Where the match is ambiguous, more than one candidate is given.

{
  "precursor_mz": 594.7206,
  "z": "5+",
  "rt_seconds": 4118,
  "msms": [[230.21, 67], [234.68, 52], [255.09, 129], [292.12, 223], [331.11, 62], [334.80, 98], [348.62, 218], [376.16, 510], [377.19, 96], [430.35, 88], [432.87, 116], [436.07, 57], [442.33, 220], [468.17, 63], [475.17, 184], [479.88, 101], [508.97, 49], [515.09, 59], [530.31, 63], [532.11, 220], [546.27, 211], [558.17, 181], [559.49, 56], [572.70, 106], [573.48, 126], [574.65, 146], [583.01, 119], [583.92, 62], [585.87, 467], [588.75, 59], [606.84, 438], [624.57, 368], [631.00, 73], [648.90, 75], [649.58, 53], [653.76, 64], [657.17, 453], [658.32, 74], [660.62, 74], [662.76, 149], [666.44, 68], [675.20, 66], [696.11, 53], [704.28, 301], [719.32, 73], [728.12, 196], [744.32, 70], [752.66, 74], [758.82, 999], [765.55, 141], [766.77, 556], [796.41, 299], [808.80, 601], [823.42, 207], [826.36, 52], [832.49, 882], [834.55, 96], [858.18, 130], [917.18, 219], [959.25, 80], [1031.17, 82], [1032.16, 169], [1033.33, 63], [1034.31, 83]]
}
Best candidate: [TMT6plex]-THDLYIQSHISENREEIEAVK[TMT6plex] (prob. 0.99)
Modified residues: a TMT 6/10/11-plex tag on the N-terminus and a TMT 6/10/11-plex tag on K21
Chemical formula: C124[13C]8H211N33[15N]2O42
Calculated monoisotopic mass: 2968.5660 Da
Precursor mass error: +0.2 ppm
Bonds covered: 12 of 20
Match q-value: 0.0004
Protein: Guanine deaminase (Gda, Q9R111)
Protein's organism: Mus musculus
Annotation: y1 376.16 | y2 475.17 | y3 546.27 | y4 675.20 | y11^2+ 766.77 | y12^2+ 823.42 | y16^3+ 704.28 | y17^3+ 758.82 | y18^3+ 796.41 | b1 331.11 | b2 468.17 | b2^2+ 234.68 | b3 583.01 | b3^2+ 292.12 | b4 696.11 | b4^2+ 348.62 | b5^2+ 430.35 | b9^2+ 662.76 | b10^2+ 719.32 | b16^3+ 728.12 | b18^3+ 808.80 | b19^3+ 832.49 | y1 isotope 377.19

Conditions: The sample was taken from Mus musculus. Cleavage enzyme: trypsin. Fragmentation = CID. Low-resolution MS/MS; allow 0.5 m/z on fragment masses.